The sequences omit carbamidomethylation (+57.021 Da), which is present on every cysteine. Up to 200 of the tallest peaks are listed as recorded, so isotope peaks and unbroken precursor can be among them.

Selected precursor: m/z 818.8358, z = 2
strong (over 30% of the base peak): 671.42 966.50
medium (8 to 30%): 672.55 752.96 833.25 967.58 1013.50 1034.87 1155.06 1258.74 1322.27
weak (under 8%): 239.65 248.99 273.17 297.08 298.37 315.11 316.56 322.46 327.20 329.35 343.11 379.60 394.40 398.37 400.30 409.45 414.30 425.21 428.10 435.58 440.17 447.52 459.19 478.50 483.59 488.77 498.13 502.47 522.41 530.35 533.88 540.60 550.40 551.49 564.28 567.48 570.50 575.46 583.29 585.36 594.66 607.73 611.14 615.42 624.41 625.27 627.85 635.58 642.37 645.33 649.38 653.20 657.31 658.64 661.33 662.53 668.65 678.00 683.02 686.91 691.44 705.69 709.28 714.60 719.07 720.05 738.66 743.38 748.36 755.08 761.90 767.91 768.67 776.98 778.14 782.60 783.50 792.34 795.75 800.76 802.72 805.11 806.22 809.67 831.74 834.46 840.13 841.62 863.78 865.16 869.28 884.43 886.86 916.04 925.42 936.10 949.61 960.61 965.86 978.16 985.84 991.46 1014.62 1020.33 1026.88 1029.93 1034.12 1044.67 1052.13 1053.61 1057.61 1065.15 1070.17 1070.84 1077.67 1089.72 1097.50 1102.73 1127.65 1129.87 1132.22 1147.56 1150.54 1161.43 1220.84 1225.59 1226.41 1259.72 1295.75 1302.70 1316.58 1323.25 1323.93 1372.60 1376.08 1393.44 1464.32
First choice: KDAPAGMPGGMGGMGGMD (99%)
Modified residues: none
Formula: C64H105N19O23S4
Monoisotopic mass: 1635.6514 Da
Mass error: +3.5 ppm
Matched intensity: 45%
Backbone bonds with an ion: 7 of 17
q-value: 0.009
Protein: Chaperonin GroEL (groEL, P34939)
Location: 527-544
Observed mass: 1635.657 Da
Stretches of unproven order: K1-A3, P4-G6, G9-M11, G13-M14, G15-D18
Assignments: y_6 at 567.48, y_7 at 624.41, y_10 at 869.28, y_11 at 966.50, y_12 at 1097.50, y_15 at 1322.27, b_7 at 671.42, b_11 at 1013.50, b_14 at 1258.74, b_6-H2O at 522.41, b_12-NH3 at 1053.61, y_7 M+1 at 625.27, b_7 M+1 at 672.55, y_11 M+1 at 967.58, b_11 M+1 at 1014.62, b_14 M+1 at 1259.72, y_15 M+1 at 1323.25

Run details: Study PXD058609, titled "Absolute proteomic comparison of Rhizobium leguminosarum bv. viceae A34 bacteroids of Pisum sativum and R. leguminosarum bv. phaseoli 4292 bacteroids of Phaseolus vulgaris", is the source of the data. Recorded for this sample: material: root nodule bacteroids. Protease for the digest: trypsin. Fragment spectra were generated by CID and measured on LTQ Orbitrap. Fragments were measured at unit resolution, so match them within 0.5 m/z.